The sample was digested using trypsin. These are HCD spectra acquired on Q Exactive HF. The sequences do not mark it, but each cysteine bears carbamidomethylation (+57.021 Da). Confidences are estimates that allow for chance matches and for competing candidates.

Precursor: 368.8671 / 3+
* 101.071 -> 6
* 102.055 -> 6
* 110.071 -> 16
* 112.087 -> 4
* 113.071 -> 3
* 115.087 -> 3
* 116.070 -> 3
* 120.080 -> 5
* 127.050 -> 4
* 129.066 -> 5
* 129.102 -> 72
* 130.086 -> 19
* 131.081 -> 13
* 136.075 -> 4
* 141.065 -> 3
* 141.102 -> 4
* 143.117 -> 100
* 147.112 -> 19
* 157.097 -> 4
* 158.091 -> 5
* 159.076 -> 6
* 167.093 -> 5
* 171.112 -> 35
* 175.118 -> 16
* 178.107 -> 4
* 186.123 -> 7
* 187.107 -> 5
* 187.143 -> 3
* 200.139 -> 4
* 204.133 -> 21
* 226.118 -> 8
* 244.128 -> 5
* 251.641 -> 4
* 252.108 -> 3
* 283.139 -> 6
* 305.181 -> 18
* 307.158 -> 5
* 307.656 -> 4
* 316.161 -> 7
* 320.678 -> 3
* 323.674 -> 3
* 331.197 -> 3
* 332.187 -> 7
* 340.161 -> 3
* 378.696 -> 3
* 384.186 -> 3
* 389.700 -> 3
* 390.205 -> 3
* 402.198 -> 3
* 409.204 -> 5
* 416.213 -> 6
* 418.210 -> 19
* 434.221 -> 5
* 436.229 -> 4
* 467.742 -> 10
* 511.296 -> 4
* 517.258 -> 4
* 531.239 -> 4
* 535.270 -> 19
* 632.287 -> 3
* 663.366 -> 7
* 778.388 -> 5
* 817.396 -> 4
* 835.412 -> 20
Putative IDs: {"VAVGDKTETGK": 0.99}
Modifications: none
Elemental formula: C46H81N13O18
Bonds covered: 9 of 10
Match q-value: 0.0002
Residues whose order the peaks leave open: V1-A2
Interpreted peaks: 102.055 -> imm. E, 129.102 -> y1-H2O, 130.086 -> y1-NH3, 131.081 -> int. TG-CO, 141.065 -> int. TG-H2O, 143.117 -> a2, 147.112 -> y1, 157.097 -> int. VG, 159.076 -> int. TG, 171.112 -> b2, 186.123 -> y2-H2O, 187.107 -> y2-NH3, 204.133 -> y2, 244.128 -> int. DK, 305.181 -> y3, 323.674 -> y6-NH3 2+, 332.187 -> y6 2+, 389.700 -> y7 2+, 402.198 -> int. GDKT, 409.204 -> y8-H2O 2+, 416.213 -> y4-H2O, 418.210 -> y8 2+, 434.221 -> y4, 467.742 -> y9 2+, 517.258 -> y5-H2O, 535.270 -> y5, 663.366 -> y6, 778.388 -> y7, 817.396 -> y8-H2O, 835.412 -> y8